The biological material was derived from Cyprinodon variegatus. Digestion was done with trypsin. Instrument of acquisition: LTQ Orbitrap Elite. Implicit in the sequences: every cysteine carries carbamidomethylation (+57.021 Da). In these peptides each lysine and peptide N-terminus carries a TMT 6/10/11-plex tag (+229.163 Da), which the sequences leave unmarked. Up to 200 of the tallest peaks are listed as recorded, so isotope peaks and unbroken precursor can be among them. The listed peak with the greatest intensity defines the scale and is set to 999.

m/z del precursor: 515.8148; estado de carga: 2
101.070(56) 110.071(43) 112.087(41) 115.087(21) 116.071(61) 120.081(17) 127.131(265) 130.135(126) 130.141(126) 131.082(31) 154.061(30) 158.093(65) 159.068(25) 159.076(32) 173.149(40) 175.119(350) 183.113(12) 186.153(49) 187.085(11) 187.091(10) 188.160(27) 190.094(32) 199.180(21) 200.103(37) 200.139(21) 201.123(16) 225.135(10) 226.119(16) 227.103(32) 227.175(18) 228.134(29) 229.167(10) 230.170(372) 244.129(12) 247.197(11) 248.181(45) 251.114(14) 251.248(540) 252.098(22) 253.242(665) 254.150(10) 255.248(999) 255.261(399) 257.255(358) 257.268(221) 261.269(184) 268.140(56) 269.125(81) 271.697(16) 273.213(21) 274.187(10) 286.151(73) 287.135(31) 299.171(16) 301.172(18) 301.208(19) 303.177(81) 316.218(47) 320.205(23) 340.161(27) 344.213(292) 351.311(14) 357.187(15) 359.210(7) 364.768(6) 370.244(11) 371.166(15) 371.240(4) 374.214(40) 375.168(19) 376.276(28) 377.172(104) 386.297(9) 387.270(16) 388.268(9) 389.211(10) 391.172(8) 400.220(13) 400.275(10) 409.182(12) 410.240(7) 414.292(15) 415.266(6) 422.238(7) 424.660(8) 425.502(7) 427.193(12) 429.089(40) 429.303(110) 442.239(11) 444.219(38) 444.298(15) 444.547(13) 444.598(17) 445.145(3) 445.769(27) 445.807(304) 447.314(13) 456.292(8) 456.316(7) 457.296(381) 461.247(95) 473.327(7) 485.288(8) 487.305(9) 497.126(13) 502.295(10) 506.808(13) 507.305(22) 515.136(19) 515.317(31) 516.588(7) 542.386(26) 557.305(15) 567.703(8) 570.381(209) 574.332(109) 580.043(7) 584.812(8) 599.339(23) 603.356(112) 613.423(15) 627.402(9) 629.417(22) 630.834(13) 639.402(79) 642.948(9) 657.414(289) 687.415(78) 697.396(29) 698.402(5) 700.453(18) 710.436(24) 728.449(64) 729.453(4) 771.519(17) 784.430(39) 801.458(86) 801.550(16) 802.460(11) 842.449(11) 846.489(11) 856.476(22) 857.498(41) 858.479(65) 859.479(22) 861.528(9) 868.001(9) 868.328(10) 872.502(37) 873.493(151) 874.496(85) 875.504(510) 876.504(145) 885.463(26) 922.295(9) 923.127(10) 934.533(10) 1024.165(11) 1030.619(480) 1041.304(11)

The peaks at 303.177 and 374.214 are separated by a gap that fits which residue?
Here the gap is 71.037, a match for alanine (A) with its residue mass of 71.037.

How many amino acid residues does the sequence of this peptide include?
The peptide is 7 residues long.

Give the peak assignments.
175.119 (y1) | 303.177 (y2) | 374.214 (y3) | 461.247 (y4) | 574.332 (y5) | 687.415 (y6) | 344.213 (b1) | 457.296 (b2) | 570.381 (b3) | 657.414 (b4) | 728.449 (b5) | 158.093 (y1-NH3) | 286.151 (y2-NH3) | 357.187 (y3-NH3) | 444.219 (y4-NH3) | 557.305 (y5-NH3) | 639.402 (b4-H2O) | 710.436 (b5-H2O) | 316.218 (a1) | 429.303 (a2) | 542.386 (a3) | 629.417 (a4) | 700.453 (a5) | 506.808 (p-H2O++) | 507.305 (p-NH3++) | 1030.619 (p) | 269.125 (SAQ-H2O internal) | 287.135 (SAQ internal) | 400.220 (ISAQ internal) | 101.070 (imm(Q)) | 112.087 (imm(R-NH3)) | 230.170 (intact tag) | 127.131 (reporter) | 130.135 (reporter) | 130.141 (reporter) | 729.453 (b5 isotope)

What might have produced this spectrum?
* NLISAQR	99%

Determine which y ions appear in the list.
y1, y2, y3, y4, y5 and y6.

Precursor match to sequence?
Theoretical m/z 515.8140; mass error +1.6 ppm.

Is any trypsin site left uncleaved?
No, none.

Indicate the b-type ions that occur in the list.
b1, b2, b3, b4 and b5.